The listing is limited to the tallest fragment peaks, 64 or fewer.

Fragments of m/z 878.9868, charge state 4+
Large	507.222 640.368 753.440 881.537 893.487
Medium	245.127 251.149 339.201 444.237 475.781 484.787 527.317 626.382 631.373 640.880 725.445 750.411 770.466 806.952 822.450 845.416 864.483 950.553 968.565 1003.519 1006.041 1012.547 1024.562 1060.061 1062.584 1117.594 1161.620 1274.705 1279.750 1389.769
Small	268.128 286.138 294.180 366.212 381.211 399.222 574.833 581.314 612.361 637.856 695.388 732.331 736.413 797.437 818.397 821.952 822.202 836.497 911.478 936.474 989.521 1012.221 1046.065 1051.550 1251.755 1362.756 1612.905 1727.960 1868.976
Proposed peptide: GRVMPVLKSPTIPFFDPQIPKLTDLENLHLP 90%
Formula: C164H262N40O43S; Calculated monoisotopic mass: 3511.9265 Da; Explained intensity: 66%; Cleavages seen: 10 of 30; Source protein: Beta-casein (CSN2, P05814); Position in protein: 112-142; Organism: Homo sapiens; Residues whose order the peaks leave open: G1-M4, P5-L7, P10-I12, P13-D16, P17-Q18, P20-N27, H29-P31
Ion assignments: 245.127 is internal PF | 251.149 is internal LH | 268.128 is internal SPT-H2O | 286.138 is internal SPT | 339.201 is internal PQI | 366.212 is y3 | 399.222 is internal SPTI | 444.237 is b4 | 475.781 is b9-H2O++ | 484.787 is b9++ | 507.222 is internal PFFD | 574.833 is b11-H2O++ | 631.373 is b12-H2O++ | 637.856 is y11-H2O++ | 695.388 is y12++ | 725.445 is a7 | 732.331 is internal PFFDPQ | 736.413 is b7-NH3 | 753.440 is b7 | 806.952 is y14-H2O++ | 864.483 is y15++ | 881.537 is b8 | 893.487 is b16++ | 950.553 is b9-H2O | 968.565 is b9 | 1006.041 is b18++ | 1012.221 is b27+++ | 1012.547 is b27+++ iso1 | 1060.061 is y18-H2O++ | 1062.584 is b19++ | 1117.594 is y19++ | 1251.755 is a12 | 1274.705 is y11-H2O | 1279.750 is b12 | 1389.769 is y12 | 1612.905 is y14-H2O | 1727.960 is y15

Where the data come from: The biological source of the sample is Homo sapiens. Conditions of this sample: material: breast milk. The spectra were recorded with HCD fragmentation.